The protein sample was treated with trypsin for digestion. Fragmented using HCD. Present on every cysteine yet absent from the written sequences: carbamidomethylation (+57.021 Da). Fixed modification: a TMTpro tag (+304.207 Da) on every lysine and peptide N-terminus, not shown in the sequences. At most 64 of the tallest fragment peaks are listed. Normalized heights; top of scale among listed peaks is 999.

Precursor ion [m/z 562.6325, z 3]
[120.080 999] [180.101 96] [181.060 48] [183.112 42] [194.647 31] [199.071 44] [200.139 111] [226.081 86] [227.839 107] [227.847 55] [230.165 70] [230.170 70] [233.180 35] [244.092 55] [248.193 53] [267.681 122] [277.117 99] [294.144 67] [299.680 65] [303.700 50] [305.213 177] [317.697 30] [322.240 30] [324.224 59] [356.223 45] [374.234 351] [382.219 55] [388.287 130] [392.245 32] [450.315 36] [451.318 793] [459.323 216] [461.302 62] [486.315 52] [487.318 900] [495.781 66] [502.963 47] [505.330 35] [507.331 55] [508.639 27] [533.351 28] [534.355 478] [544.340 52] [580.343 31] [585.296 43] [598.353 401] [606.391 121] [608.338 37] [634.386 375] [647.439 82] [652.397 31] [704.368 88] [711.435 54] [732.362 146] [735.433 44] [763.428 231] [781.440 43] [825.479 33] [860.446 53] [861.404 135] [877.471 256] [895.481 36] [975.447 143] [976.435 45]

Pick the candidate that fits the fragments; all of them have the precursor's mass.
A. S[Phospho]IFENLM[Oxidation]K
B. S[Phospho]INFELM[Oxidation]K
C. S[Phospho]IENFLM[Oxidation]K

Answer: A (S[Phospho]IFENLM[Oxidation]K).

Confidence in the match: 0.99
Fragment annotation:
* 451.318 = y1
* 598.353 = y2
* 299.680 = y2++
* 711.435 = y3
* 356.223 = y3++
* 825.479 = y4
* 585.296 = b2
* 732.362 = b3
* 861.404 = b4
* 975.447 = b5
* 534.355 = y2-CH4SO
* 580.343 = y2-H2O
* 267.681 = y2-CH4SO++
* 647.439 = y3-CH4SO
* 324.224 = y3-CH4SO++
* 487.318 = b2-H3PO4
* 634.386 = b3-H3PO4
* 763.428 = b4-H3PO4
* 877.471 = b5-H3PO4
* 704.368 = a3
* 226.081 = EN-H2O internal
* 244.092 = EN internal
* 277.117 = FE internal
* 120.080 = imm. F
* 305.213 = tag ion